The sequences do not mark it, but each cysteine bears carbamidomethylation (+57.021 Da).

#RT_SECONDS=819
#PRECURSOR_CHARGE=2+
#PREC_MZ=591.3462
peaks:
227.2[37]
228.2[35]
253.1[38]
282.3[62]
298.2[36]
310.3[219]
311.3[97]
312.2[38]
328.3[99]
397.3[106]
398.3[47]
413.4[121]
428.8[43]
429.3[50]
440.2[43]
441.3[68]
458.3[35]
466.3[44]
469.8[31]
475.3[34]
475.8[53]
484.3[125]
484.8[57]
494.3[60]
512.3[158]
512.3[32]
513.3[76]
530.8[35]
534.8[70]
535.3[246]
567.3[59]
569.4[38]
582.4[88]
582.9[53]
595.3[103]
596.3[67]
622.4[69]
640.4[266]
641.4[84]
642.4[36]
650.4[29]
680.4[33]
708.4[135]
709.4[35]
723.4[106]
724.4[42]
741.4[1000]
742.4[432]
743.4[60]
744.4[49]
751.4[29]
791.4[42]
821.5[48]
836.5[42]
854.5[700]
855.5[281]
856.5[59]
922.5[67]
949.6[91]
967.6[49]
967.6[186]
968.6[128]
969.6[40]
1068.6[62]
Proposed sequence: LTLITQDHIK (confident, 99%)
Modified residues: none; Molecular formula: C53H92N14O16; Calculated monoisotopic mass: 1180.6816 Da; Mass error: -3.2 ppm; Matched intensity: 68%; Bonds covered: 8 of 9; Protein match: Uncharacterized membrane protein YNL320W (YNL320W, P42840); Measured neutral mass: 1180.678 Da; Order not shown by the fragments: I9-K10
Identified fragments:
b3-18 310.3
b3 328.3
y3 397.3
a4 413.4
b4 441.3
y8^2 484.3
y4-18 494.3
y4 512.3
y9^2 534.8
p-18^2 582.4
y5-18 622.4
y5 640.4
y5+i 641.4
y6-18 723.4
y6 741.4
y6+i 742.4
y7-18 836.5
y7 854.5
y7+i 855.5
b8 922.5
y8-18 949.6
y8 967.6
y8+i 968.6
y9 1068.6

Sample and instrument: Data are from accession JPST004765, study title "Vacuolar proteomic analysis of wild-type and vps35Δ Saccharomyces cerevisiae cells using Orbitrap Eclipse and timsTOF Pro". The sample is from Saccharomyces cerevisiae. Experimental condition: strain: BY4741; material: isolated vacuoles; genotype: vps35 deletion; time: stationary phase. For digestion, trypsin was used. Fragment masses are of low resolution, good to about 0.5 m/z.